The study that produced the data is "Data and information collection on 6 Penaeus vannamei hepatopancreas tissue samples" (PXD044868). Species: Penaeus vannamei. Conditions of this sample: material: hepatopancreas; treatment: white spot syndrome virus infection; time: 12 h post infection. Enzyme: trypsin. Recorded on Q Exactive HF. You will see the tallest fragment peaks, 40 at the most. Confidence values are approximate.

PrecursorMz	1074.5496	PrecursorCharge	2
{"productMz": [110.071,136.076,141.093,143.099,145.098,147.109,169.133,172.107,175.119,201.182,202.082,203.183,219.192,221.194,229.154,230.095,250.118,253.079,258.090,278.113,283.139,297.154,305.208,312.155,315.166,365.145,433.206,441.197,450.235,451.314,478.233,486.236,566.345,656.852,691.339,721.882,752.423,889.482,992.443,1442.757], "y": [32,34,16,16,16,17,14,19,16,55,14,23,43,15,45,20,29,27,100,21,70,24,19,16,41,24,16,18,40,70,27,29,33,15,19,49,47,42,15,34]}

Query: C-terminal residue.
K (lysine).

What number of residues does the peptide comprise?
It has 15 residues.

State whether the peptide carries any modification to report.
Yes, an iTRAQ 8-plex tag on K15.

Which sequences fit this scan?
LSNYLDPVDELHWDK(itraq8)
Confidence: confident

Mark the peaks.
451.314,y1 +K(itraq8)
566.345,y2 +D
752.423,y3 +W
889.482,y4 +H
1442.757,y9
721.882,y9^2
315.166,b3 +LSN
478.233,b4 +Y
297.154,b3-18
450.235,a4
312.155,DPV internal
365.145,SNY internal
441.197,PVDE internal
691.339,PVDELH internal
110.071,imm H
136.076,imm Y

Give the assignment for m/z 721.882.
m/z 721.882 is identified as y9^2, representing the last 9 residues (PVDELHWDK), charge 2+.